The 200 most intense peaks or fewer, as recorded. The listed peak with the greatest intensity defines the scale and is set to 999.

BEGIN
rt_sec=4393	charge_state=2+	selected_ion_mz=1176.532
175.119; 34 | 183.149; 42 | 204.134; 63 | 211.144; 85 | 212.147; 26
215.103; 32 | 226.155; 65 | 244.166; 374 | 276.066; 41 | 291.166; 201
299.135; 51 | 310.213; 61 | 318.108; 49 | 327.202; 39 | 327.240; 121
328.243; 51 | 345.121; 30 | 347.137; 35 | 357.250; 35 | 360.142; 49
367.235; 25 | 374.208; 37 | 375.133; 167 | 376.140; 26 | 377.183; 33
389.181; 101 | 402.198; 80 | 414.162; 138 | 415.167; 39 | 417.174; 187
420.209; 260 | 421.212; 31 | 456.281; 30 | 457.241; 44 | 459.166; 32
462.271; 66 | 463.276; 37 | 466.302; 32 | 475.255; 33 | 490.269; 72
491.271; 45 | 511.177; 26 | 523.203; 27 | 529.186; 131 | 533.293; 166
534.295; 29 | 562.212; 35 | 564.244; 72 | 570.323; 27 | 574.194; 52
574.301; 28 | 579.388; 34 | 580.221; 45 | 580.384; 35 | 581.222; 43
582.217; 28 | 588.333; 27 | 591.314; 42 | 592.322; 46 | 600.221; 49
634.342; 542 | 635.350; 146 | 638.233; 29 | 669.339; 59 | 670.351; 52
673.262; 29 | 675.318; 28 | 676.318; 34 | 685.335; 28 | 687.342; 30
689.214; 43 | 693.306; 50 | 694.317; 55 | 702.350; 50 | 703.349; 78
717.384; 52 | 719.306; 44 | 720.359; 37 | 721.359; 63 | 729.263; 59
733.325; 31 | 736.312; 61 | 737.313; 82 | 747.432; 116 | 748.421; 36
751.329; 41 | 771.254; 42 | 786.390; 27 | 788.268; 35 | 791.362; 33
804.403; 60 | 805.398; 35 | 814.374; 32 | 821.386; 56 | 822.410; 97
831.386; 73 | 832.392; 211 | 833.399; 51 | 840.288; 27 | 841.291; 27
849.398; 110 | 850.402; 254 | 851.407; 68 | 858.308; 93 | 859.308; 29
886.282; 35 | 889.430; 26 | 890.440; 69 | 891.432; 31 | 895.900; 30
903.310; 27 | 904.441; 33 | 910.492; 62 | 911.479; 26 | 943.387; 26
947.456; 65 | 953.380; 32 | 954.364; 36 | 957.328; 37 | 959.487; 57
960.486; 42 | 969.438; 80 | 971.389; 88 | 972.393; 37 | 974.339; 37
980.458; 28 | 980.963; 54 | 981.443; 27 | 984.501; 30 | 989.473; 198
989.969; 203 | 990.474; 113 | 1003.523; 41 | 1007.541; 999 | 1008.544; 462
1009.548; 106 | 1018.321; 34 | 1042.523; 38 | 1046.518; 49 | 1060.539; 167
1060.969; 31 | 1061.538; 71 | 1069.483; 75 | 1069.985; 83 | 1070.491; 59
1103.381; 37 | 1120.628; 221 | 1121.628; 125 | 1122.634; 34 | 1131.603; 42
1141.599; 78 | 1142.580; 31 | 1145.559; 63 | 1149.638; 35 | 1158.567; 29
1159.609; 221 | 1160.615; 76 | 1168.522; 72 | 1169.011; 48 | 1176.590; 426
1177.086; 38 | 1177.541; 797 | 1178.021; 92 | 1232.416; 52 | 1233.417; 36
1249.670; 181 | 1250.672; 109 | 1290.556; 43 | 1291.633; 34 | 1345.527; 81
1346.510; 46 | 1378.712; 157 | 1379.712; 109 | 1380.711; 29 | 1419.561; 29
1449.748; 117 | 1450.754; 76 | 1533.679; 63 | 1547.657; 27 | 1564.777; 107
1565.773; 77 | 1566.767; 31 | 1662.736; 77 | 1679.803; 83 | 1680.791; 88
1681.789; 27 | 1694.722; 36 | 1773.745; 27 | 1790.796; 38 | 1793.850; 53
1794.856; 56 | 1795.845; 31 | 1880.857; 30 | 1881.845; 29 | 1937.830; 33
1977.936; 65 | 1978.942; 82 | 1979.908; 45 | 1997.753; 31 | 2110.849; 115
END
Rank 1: VDC[Carbamidomethyl]PSNDDAEELPYITIESGK
Match confidence: secure, 99%
Modified residues: carbamidomethylation on C3
Molecular formula: C99H154N24O40S
Monoisotopic mass: 2351.0475 Da
Intensity explained: 45%
Cleavages seen: 17 of 20
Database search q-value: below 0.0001
Protein: Uncharacterized protein (Esi_0115_0034, D7FHY2)
Species: Ectocarpus siliculosus
Peak labels:
- int LP-CO, 183.149
- y2, 204.134
- int LP, 211.144
- int LP+i, 212.147
- b2, 215.103
- int DC[Carbamidomethyl], 276.066
- y3, 291.166
- int PSN, 299.135
- int C[Carbamidomethyl]PS, 345.121
- a3, 347.137
- int LPY, 374.208
- b3, 375.133
- b3+i, 376.140
- y4-H2O, 402.198
- int PSND, 414.162
- int PSND+i, 415.167
- y4, 420.209
- y4+i, 421.212
- int C[Carbamidomethyl]PSN, 459.166
- int PYIT, 475.255
- int PSNDD, 529.186
- y5, 533.293
- y5+i, 534.295
- y6, 634.342
- y6+i, 635.350
- b6, 673.262
- int PYITIE, 717.384
- y7, 747.432
- b8-NH3, 886.282
- b8, 903.310
- y8, 910.492
- b9-NH3, 957.328
- y18-H2O^2, 980.458
- y18-NH3^2, 980.963
- y18^2, 989.473
- y18^2+i, 989.969
- y18^2+2i, 990.474
- y9, 1007.541
- y9+i, 1008.544
- y9+2i, 1009.548
- y19-NH3^2, 1060.969
- y19^2, 1069.483
- y19^2+i, 1069.985
- y19^2+2i, 1070.491
- y10, 1120.628
- y10+i, 1121.628
- y10+2i, 1122.634
- y11, 1249.670
- y11+i, 1250.672
- b12, 1345.527
- y12, 1378.712
- y12+i, 1379.712
- y12+2i, 1380.711
- y13, 1449.748
- y13+i, 1450.754
- y14, 1564.777
- y14+i, 1565.773
- y14+2i, 1566.767
- y15, 1679.803
- y16, 1793.850
- y16+i, 1794.856
- y16+2i, 1795.845
- y18, 1977.936
- y18+i, 1978.942

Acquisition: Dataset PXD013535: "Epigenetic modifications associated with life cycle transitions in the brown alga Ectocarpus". Species of origin: Ectocarpus siliculosus. Enzyme: trypsin. The mass spectrometer used was Q Exactive HF-X, with HCD as the fragmentation method.